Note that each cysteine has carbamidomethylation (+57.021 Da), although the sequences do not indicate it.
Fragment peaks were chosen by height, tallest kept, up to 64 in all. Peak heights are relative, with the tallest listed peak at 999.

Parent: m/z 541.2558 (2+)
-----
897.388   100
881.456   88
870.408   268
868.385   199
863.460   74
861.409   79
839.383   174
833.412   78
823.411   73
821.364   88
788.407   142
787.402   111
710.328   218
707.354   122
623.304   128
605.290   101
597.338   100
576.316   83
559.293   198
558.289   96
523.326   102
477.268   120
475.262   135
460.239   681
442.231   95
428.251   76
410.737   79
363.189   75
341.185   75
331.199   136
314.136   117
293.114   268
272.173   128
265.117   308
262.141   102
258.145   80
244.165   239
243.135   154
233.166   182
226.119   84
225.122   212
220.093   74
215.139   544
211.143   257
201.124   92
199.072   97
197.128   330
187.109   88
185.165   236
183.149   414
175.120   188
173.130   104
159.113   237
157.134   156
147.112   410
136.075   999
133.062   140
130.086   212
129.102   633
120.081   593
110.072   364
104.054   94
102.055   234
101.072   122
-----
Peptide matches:
- ELESYPTDK: 0.99
Elemental formula: C47H72N10O19
Theoretical neutral mass: 1080.4975 Da
Mass error: -0.4 ppm
Intensity explained: 41%
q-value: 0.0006
Precursor neutral mass: 1080.497 Da
Order taken from the database: E1-L2
Labelled peaks: 102.055: a(1)+ | 129.102: y(1)-H2O+ | 130.086: y(1)-NH3+ | 136.075: imm(Y) | 147.112: y(1)+ | 215.139: a(2)+ | 225.122: b(2)-H2O+ | 243.135: b(2)+ | 262.141: y(2)+ | 314.136: int. PTD | 363.189: y(3)+ | 442.231: y(4)-H2O+ | 460.239: y(4)+ | 605.290: y(5)-H2O+ | 623.304: y(5)+ | 710.328: y(6)+ | 821.364: y(7)-H2O+ | 839.383: y(7)+

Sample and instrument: Enzyme used for proteolysis: trypsin. Fragment ions were generated by HCD.